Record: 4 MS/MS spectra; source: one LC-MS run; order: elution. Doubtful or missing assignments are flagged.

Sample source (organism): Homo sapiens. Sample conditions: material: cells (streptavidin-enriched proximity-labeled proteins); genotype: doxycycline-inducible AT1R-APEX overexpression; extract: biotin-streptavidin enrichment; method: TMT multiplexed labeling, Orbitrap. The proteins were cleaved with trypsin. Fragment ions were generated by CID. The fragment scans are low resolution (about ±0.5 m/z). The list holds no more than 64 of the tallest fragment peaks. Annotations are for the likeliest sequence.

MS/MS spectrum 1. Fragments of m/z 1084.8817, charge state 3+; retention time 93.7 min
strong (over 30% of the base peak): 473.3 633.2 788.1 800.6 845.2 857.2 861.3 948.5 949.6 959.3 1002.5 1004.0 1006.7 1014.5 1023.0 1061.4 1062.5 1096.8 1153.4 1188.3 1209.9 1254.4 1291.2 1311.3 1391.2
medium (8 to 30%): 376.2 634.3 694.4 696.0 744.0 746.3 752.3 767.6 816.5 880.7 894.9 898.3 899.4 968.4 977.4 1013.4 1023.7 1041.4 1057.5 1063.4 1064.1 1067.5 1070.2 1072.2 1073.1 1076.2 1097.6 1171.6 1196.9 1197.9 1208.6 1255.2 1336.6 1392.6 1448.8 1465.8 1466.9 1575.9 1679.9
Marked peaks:
| m/z | ion |
|---|---|
| 376.2 | y1 |
| 473.3 | y2 |
| 633.2 | y3 |
| 746.3 | y4 |
| 861.3 | y5 |
| 948.5 | y6 |
| 1061.4 | y7 |
| 1208.6 | y8 |
| 1336.6 | y9 |
| 1465.8 | y10 |
| 898.3 | b6 |
| 1013.4 | b7 |
| 696.0 | b10^2 |
| 752.3 | b11^2 |
| 788.1 | b12^2 |
| 816.5 | b13^2 |
| 845.2 | b14^2 |
| 959.3 | b16^2 |
| 1023.0 | b17^2 |
| 1096.8 | b18^2 |
| 1153.4 | b19^2 |
| 1196.9 | b20^2 |
| 1254.4 | b21^2 |
| 634.3 | y3 iso1 |
| 949.6 | y6 iso1 |
| 1466.9 | y10 iso1 |
Interpretation: (tmt)-AIHYALN(deam)C(cam)C(cam)GLAGGVEQFISDIC(cam)PK(tmt)
Probability: 85%
Mods: a TMT 6/10/11-plex tag on the N-terminus, deamidation on N7, carbamidomethylation on C8, carbamidomethylation on C9, carbamidomethylation on C23 and a TMT 6/10/11-plex tag on K25 | Molecular formula: C137[13C]8H228N34[15N]2O42S3 | Calculated mass: 3251.6183 Da | Error: +1.5 ppm | Bonds covered: 17 of 24

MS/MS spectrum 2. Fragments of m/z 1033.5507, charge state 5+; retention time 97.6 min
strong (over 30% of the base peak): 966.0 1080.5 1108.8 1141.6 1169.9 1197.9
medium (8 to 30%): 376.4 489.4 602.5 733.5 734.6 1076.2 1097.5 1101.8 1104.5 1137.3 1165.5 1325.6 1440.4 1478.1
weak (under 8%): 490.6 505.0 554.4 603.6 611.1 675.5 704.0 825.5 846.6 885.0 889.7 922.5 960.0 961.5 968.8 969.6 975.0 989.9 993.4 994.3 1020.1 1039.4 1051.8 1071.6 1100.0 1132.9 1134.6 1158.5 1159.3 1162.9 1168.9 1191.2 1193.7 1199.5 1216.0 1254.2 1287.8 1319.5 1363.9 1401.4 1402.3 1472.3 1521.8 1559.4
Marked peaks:
| m/z | ion |
|---|---|
| 376.4 | y1 |
| 489.4 | y2 |
| 602.5 | y3 |
| 733.5 | y4 |
| 846.6 | y5 |
| 961.5 | y6 |
| 505.0 | b7^2 |
| 554.4 | b8^2 |
| 611.1 | b9^2 |
| 675.5 | b10^2 |
| 704.0 | b11^2 |
| 889.7 | b14^2 |
| 1325.6 | b32^3 |
| 1440.4 | b35^3 |
| 1478.1 | b36^3 |
| 490.6 | y2 iso1 |
| 603.6 | y3 iso1 |
| 734.6 | y4 iso1 |
Interpretation: (tmt)-LGEHNIDVLEGNEQFINAAK(tmt)IITHPNFN(deam)GNTLDNDIMLIK(tmt)
Probability: 45%
Competing matches: (tmt)-LGEHNIDVLEGNEQFINAAK(tmt)IITHPNFNGNTLDN(deam)DIMLIK(tmt) (confidence 10%); (tmt)-LGEHNIDVLEGNEQFINAAK(tmt)IITHPNFNGN(deam)TLDNDIMLIK(tmt) (confidence 10%); (tmt)-LGEHNIDVLEGNEQFINAAK(tmt)IITHPN(deam)FNGNTLDNDIMLIK(tmt) (confidence 10%)
The fragments leave the site open.

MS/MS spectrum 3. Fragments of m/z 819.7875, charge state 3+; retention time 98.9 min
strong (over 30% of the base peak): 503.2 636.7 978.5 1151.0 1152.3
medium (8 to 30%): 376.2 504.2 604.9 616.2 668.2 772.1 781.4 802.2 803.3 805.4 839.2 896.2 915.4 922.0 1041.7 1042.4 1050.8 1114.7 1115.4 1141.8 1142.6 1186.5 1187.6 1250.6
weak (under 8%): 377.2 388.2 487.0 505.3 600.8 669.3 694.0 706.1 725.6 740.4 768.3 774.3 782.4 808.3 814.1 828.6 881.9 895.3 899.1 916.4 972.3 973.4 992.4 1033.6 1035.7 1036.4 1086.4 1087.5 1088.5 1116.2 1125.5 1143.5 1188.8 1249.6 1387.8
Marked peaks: no assignments
Interpretation: unidentified

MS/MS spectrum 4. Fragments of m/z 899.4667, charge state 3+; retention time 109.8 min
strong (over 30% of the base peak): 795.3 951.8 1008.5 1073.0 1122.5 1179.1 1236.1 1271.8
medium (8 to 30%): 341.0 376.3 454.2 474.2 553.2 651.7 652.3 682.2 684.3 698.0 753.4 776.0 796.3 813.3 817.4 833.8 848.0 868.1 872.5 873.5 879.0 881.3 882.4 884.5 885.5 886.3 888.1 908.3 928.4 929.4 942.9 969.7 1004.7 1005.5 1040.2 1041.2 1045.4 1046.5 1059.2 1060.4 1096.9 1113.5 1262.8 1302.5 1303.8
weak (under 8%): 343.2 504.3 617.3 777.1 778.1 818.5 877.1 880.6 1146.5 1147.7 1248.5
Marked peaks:
| m/z | ion |
|---|---|
| 341.0 | y3 |
| 454.2 | y4 |
| 553.2 | y5 |
| 682.2 | y6 |
| 795.3 | y7 |
| 908.3 | y8 |
| 1045.4 | y9 |
| 1146.5 | y10 |
| 698.0 | y12^2 |
| 343.2 | b1 |
| 474.2 | b2 |
| 684.3 | b4 |
| 813.3 | b5 |
| 928.4 | b6 |
| 1302.5 | b9 |
| 776.0 | b11^2 |
| 951.8 | b14^2 |
| 1008.5 | b15^2 |
| 1073.0 | b16^2 |
| 1122.5 | b17^2 |
| 753.4 | y13-H2O^2 |
| 817.4 | b12-H2O^2 |
| 796.3 | y7 iso1 |
| 929.4 | b6 iso1 |
Interpretation: (tmt)-IMPLEDMNEFTTHILEVINAH
Probability: 90%
Mods: a TMT 6/10/11-plex tag on the N-terminus | Molecular formula: C117[13C]4H191N28[15N]O36S2 | Calculated mass: 2695.3552 Da | Error: +8.5 ppm | Bonds covered: 14 of 20 | Cleavage: one end was not made by the enzyme